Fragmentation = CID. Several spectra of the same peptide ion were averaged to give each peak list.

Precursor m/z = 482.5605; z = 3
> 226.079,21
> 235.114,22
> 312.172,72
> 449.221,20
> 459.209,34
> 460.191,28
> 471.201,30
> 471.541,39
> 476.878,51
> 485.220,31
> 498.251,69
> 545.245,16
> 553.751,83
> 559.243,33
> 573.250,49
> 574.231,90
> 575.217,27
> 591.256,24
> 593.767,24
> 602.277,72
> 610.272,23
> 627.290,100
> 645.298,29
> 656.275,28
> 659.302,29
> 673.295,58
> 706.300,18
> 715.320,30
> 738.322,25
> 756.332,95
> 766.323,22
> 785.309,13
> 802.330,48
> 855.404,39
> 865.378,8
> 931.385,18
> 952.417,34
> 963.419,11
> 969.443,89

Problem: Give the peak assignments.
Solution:
226.079,b(2)-NH3
235.114,internal PH
312.172,y(2)
459.209,b(4)-H2O
460.191,b(4)-NH3
476.878,precursor-NH3(3+)
485.220,y(7)(2+)
498.251,y(3)
545.245,y(8)-NH3(2+)
553.751,y(8)(2+)
573.250,b(5)-H2O
574.231,b(5)-NH3
591.256,b(5)
593.767,y(9)-NH3(2+)
602.277,y(9)(2+)
610.272,y(4)-NH3
627.290,y(4)
659.302,y(10)(2+)
673.295,b(6)-NH3
706.300,internal PHNVEE
738.322,y(5)-H2O
756.332,y(5)
802.330,b(7)-NH3
855.404,y(6)
931.385,b(8)-NH3
952.417,y(7)-NH3
969.443,y(7)

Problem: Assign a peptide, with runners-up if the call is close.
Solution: QNPHNVEEWHR
Estimated confidence: 0.99

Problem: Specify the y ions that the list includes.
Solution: y2, y3, y4, y5, y6, y7, y8, y9 and y10.